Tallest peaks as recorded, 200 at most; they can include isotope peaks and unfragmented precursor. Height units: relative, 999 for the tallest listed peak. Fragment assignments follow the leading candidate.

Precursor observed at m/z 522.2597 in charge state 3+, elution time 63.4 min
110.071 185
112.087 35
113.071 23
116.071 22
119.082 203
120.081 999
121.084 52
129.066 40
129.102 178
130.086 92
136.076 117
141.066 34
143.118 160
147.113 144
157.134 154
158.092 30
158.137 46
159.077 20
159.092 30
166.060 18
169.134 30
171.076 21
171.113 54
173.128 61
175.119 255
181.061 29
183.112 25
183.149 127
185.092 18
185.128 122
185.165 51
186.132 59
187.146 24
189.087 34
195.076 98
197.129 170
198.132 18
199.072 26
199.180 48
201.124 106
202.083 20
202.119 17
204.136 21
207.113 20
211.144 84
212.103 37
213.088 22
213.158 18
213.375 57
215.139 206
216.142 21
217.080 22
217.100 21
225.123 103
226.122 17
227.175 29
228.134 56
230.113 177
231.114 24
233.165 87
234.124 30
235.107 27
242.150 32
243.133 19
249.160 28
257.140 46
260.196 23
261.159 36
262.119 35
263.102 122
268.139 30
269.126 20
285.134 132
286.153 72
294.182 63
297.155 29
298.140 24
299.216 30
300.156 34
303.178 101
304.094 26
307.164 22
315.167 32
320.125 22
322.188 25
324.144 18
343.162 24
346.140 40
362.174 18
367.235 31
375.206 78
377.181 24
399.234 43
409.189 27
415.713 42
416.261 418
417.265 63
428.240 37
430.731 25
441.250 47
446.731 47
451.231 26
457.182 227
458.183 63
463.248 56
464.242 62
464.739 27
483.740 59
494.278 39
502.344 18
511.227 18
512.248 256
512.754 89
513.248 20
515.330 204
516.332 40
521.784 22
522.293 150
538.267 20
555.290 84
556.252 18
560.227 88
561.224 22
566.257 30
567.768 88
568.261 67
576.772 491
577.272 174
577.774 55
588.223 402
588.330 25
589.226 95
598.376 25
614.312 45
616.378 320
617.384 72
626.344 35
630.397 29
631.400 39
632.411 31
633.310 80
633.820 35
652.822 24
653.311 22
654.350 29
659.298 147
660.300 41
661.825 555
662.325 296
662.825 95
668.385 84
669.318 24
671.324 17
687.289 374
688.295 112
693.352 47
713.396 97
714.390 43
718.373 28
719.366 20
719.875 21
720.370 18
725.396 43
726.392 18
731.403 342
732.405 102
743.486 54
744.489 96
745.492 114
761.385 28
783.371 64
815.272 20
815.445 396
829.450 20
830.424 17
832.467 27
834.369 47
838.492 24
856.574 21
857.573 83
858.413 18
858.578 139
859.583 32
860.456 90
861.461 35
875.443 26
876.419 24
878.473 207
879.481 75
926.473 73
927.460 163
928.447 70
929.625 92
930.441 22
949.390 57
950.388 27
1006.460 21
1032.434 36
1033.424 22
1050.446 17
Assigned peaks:
| m/z | ion |
|---|---|
| 175.119 | y1 |
| 303.178 | y2 |
| 416.261 | y3 |
| 515.330 | y4 |
| 616.378 | y5 |
| 731.403 | y6 |
| 878.473 | y7 |
| 285.134 | b2 |
| 457.182 | b4 |
| 588.223 | b5 |
| 687.289 | b6 |
| 834.369 | b7 |
| 949.390 | b8 |
| 1050.446 | b9 |
| 158.092 | y1-NH3 |
| 286.153 | y2-NH3 |
| 399.234 | y3-NH3 |
| 713.396 | y6-H2O |
| 860.456 | y7-H2O |
| 430.731 | y7-H2O^2 |
| 324.144 | b3-H2O |
| 1032.434 | b9-H2O |
| 566.257 | b10-H2O^2 |
| 257.140 | a2 |
| 560.227 | a5 |
| 659.298 | a6 |
| 304.094 | GDM internal |
| 320.125 | FGD internal |
| 346.140 | DMV internal |
| 362.174 | VFD internal |
| 110.071 | imm(H) |
| 112.087 | imm(R-NH3) |
| 120.081 | imm(F) |
| 121.084 | imm(F) 13C |
| 417.265 | y3 13C |
| 458.183 | b4 13C |
| 516.332 | y4 13C |
| 589.226 | b5 13C |
| 617.384 | y5 13C |
| 660.300 | a6 13C |
| 688.295 | b6 13C |
| 732.405 | y6 13C |
| 861.461 | y7-H2O 13C |
| 879.481 | y7 13C |
| 950.388 | b8 13C |
Leading candidate: HFGDMVFDTVIQR - very strong
Elemental formula: C70H105N19O20S
Explained intensity: 38%
Cleavages seen: 10 of 12
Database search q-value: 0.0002
Protein match: Chromosome partitioning protein (SAMN05192540_2491, A0A1H4Q6R2)
Location: 203-215
Probable second peptide in the scan: TQFLNFFK/2 at m/z 522.78, with y1 147.113, b2 230.113, y2 294.182, b3 377.181, y3 441.250, y4 555.290, y6 815.445

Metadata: The origin of the sample is Maribacter sp. MAR_2009_72. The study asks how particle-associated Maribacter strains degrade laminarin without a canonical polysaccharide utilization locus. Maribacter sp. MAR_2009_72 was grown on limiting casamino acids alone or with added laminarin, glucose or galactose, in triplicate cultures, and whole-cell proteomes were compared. Sample conditions: strain: MAR_2009_72 (DSM 29384); material: cells; medium: HaHa_100V with 0.3 g/L casamino acids; treatment: galactose; dose: 2 g/L; time: harvest at OD600 0.25. Proteolytic enzyme: trypsin. The measurements used Q Exactive HF as the mass spectrometer and HCD for fragmentation.